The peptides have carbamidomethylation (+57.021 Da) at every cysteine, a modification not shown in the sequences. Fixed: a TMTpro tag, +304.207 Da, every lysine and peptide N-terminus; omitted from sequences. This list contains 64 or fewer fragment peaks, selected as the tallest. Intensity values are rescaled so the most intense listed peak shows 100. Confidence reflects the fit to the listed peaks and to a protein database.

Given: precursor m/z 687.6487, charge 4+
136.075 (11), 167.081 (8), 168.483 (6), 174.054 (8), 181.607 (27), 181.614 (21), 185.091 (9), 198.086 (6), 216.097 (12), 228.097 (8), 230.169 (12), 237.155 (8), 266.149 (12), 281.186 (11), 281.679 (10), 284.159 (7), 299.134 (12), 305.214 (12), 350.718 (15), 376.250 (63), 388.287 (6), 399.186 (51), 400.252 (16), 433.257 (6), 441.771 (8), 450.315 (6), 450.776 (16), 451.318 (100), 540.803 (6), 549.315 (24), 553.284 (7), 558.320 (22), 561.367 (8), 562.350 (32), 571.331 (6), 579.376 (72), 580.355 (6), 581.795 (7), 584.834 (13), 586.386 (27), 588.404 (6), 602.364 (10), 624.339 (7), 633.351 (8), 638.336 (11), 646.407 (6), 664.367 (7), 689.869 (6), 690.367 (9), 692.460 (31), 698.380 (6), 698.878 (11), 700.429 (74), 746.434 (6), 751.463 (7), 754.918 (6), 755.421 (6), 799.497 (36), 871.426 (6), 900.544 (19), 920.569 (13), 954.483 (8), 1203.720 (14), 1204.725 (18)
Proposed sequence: APLNVTNTAGTSLPSVDLLQK
Confidence: almost certain, 99%
Other contenders: none
Mods: only the fixed ones
Precursor error: -2.5 ppm
Explained intensity: 62%
Cleavages seen: 10 of 20
Taxon: Homo sapiens
Ions assigned: 451.32 is y1; 700.43 is b4; 579.38 is y2; 376.25 is b1; 399.19 is internal PSVD; 799.50 is b5; 562.35 is y2-NH3; 692.46 is y3; 586.39 is b3; 900.54 is b6; 1204.73 is y8 isotope; 1203.72 is y8; 920.57 is y5; 305.21 is cleaved tag; 266.15 is internal PSV-H2O; 216.10 is internal TN; 281.68 is y2-NH3^2+; 602.36 is y8^2+; 185.09 is internal PS; 561.37 is y2-H2O; 167.08 is internal PS-H2O; 284.16 is internal PSV; 198.09 is internal TN-H2O

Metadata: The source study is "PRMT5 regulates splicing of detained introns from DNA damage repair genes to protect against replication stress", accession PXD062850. Taxon: Homo sapiens. Recorded for this sample: material: Merkel cell carcinoma cells. Peptides were produced with trypsin as the protease. The instrument in this experiment was Orbitrap Eclipse; ions were fragmented by HCD.